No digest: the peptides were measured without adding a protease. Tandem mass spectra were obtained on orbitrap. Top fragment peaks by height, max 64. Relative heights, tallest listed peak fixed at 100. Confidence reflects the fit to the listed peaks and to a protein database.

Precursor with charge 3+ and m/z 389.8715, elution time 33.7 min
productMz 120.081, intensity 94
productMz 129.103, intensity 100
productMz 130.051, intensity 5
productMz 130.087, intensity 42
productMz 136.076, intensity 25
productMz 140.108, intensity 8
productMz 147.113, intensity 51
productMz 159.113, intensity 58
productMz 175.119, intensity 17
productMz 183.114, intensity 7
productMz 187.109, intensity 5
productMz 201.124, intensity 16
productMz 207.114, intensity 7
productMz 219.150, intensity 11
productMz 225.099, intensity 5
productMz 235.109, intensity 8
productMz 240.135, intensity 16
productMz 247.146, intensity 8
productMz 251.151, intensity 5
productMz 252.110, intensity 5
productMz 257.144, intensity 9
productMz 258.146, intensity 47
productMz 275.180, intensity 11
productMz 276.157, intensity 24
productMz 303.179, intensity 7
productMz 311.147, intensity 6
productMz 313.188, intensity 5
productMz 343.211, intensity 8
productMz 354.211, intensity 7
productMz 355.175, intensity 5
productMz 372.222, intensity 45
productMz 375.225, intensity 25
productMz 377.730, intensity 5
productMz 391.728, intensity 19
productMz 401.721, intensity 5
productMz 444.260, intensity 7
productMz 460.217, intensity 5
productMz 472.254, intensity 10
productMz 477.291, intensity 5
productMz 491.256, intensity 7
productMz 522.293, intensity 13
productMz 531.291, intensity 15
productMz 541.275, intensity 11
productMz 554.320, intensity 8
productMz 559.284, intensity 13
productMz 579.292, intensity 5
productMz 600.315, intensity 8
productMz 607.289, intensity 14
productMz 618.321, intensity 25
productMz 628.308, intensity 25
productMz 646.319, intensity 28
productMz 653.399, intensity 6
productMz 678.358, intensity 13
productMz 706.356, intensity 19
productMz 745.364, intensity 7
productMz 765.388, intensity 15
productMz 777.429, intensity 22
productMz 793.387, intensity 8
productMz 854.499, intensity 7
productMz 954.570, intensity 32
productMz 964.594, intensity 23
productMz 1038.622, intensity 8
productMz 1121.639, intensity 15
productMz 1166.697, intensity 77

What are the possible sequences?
{"SVRESSFVEK": "99%"}

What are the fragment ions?
120.081 [imm. F]; 129.103 [y1-H2O]; 130.087 [y1-NH3]; 147.113 [y1]; 159.113 [a2]; 187.109 [b2]; 207.114 [int. SF-CO]; 219.150 [int. FV-CO]; 235.109 [int. SF]; 247.146 [int. FV]; 258.146 [y2-H2O]; 276.157 [y2]; 343.211 [b3]; 375.225 [y3]; 444.260 [a4]; 460.217 [int. RESS]; 472.254 [b4]; 491.256 [y8²⁺]; 522.293 [y4]; 531.291 [a5]; 541.275 [b5-H2O]; 559.284 [b5]; 618.321 [a6]; 628.308 [b6-H2O]; 646.319 [b6]; 765.388 [a7]; 793.387 [b7]

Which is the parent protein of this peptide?
NADPH--cytochrome P450 reductase (POR, P16435), residues 63 to 72.

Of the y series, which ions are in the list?
y1, y2, y3, y4 and y8.